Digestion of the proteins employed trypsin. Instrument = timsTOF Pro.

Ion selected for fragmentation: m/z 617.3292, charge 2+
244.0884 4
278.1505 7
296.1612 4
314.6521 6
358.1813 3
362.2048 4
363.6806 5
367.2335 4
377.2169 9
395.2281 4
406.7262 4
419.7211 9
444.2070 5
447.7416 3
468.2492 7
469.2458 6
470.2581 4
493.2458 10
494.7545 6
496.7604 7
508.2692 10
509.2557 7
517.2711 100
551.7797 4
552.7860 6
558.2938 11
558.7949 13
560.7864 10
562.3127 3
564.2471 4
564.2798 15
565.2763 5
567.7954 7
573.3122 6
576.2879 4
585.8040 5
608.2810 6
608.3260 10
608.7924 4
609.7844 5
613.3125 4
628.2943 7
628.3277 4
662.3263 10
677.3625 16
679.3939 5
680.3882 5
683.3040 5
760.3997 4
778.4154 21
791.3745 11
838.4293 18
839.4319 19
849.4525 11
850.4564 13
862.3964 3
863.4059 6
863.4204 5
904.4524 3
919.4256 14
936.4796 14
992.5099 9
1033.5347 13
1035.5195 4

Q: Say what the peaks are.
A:
- y3+, 362.2048
- y4+, 493.2458
- y5+, 564.2798
- y6+, 677.3625
- y7+, 778.4154
- y8+, 849.4525
- y9+, 936.4796
- y10+, 1033.5347
- y10++, 517.2711
- y11++, 560.7864
- y7-H2O+, 760.3997
- y10-H2O++, 508.2692
- y11-H2O++, 551.7797
- precursor-H2O++, 608.3260
- int(PSATL), 470.2581

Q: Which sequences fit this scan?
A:
- LSPSATLAMSQK: confident

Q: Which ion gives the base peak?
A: The identity of the m/z 517.2711 peak is y10++: the last 10 residues (PSATLAMSQK), charge 2+.

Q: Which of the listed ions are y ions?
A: y3, y4, y5, y6, y7, y8, y9, y10 and y11.

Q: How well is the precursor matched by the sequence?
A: Against the calculated m/z of 617.3290, the error is +0.3 ppm.